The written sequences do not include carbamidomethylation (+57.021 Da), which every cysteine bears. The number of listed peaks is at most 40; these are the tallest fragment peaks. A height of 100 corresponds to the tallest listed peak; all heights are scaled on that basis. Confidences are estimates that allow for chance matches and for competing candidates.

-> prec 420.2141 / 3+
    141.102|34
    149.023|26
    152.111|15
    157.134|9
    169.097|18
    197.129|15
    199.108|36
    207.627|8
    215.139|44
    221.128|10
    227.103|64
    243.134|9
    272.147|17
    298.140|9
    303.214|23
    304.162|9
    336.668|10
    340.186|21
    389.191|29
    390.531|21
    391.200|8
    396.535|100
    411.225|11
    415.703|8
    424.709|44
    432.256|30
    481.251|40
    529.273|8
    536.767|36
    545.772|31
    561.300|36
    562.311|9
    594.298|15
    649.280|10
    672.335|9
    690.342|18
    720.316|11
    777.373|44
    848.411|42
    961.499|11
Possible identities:
1) APEIASEEERK 0.99
Formula: C52H87N15O21
Calculated mass: 1257.6201 Da
Precursor error: +0.3 ppm
Intensity explained: 86%
Cleavages seen: 9 of 10
Protein: Ribosyldihydronicotinamide dehydrogenase [quinone] (NQO2, P16083)
Measured neutral mass: 1257.620 Da
Fragment annotation:
- a2, 141.10
- y2++, 152.11
- b2, 169.10
- int(PE-CO), 199.11
- y3-H2O++, 207.63
- int(EI-CO), 215.14
- int(PE), 227.10
- int(EI), 243.13
- y4-H2O++, 272.15
- b3, 298.14
- y2, 303.21
- y5-H2O++, 336.67
- int(PEI), 340.19
- y6++, 389.19
- y10+++, 396.54
- b4, 411.23
- y7-H2O++, 415.70
- y7++, 424.71
- y3, 432.26
- y8++, 481.25
- y9-H2O++, 536.77
- y9++, 545.77
- y4, 561.30
- y10++, 594.30
- y5-H2O, 672.34
- y5, 690.34
- y6, 777.37
- y7, 848.41
- y8, 961.50

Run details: The sample originates from Homo sapiens. Note that fragmentation was by HCD.